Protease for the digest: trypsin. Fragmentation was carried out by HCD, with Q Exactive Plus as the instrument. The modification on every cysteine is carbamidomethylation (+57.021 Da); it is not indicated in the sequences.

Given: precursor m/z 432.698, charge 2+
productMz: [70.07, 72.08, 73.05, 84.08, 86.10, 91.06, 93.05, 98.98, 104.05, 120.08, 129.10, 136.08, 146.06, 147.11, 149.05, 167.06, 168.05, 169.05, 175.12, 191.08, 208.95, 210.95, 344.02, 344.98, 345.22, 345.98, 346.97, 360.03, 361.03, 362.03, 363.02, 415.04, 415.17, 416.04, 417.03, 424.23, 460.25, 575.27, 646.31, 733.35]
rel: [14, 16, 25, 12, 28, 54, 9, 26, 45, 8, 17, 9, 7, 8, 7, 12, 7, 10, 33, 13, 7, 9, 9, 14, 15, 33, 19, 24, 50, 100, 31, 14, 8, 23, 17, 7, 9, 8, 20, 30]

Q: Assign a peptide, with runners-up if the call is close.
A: MSADDGIR, almost certain, 99%

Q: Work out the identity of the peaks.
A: y1 (175.12), y3 (345.22), y4 (460.25), y5 (575.27), y6 (646.31), y7 (733.35), a2 (191.08), imm(L/I) (86.10), imm(M) (104.05)

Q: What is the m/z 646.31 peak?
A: For m/z 646.31, the assignment is y6: the last 6 residues (ADDGIR), charge 1+.